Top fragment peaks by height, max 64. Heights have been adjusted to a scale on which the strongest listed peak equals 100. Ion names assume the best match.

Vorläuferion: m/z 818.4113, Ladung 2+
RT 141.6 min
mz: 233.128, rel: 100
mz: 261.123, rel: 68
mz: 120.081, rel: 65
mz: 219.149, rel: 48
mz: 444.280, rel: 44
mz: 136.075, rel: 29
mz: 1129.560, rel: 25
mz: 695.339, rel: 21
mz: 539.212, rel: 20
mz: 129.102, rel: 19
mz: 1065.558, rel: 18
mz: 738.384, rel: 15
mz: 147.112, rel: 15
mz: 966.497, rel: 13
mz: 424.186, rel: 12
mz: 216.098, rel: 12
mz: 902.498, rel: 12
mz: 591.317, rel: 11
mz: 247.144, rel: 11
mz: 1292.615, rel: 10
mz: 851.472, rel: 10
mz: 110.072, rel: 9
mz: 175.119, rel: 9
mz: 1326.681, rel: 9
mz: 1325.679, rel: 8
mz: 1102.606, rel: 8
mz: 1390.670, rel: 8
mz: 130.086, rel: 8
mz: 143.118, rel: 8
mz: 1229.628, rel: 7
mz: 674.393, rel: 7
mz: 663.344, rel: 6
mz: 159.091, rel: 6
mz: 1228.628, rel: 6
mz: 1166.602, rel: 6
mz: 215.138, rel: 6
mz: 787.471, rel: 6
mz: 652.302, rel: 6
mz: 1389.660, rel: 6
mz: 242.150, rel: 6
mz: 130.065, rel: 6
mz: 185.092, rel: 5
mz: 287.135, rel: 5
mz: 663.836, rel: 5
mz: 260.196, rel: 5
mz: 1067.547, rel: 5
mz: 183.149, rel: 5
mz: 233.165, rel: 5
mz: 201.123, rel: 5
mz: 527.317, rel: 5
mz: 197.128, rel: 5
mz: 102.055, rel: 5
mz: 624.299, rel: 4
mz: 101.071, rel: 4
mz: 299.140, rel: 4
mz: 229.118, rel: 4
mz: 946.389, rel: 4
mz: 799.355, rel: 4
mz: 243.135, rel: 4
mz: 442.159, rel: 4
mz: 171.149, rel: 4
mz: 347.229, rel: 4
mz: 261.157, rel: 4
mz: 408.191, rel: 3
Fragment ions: 120.081 imm(F), 129.102 y1-H2O, 130.086 y1-NH3, 136.075 imm(Y), 147.112 y1, 185.092 internal-PS, 197.128 internal-VP, 201.123 internal-SL, 219.149 a2, 229.118 internal-DL, 233.128 internal-PY-CO, 233.165 internal-LF-CO, 247.144 b2, 260.196 y2, 261.123 internal-PY, 261.157 internal-LF, 347.229 y3, 408.191 internal-LFM(+15.99), 424.186 internal-PYY, 442.159 internal-YYD, 444.280 y4, 527.317 y5-CH4SO, 539.212 internal-PYYD, 591.317 y5, 663.344 y11-CH4SO++, 695.339 y11++, 738.384 y6, 787.471 y7-CH4SO, 851.472 y7, 902.498 y8-CH4SO, 966.497 y8, 1065.558 y9-CH4SO, 1129.560 y9, 1228.628 y10-CH4SO, 1229.628 y10-CH4SO 13C, 1292.615 y10, 1325.679 y11-CH4SO, 1326.681 y11-CH4SO 13C, 1389.660 y11, 1390.670 y11 13C
Candidates: {"FVPYYDLFM(+15.99)PSLK": "more likely than not, 80%", "FVPYYDIFM(+15.99)PSLK": "less likely, 15%"}
Mass alone cannot separate the I and L versions.
Measured neutral mass: 1634.808 Da

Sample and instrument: Organism: Homo sapiens. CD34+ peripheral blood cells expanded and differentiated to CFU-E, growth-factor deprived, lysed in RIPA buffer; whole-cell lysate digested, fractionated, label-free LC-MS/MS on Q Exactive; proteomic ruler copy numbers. Recorded for this sample: strain: primary erythroid progenitor (CFU-E) cells; material: whole cell lysate; clinical group: healthy donor; treatment: unstimulated, growth factor deprived; method: label-free LC-MS/MS, Q Exactive. Digest: trypsin. Method used for fragmentation: HCD.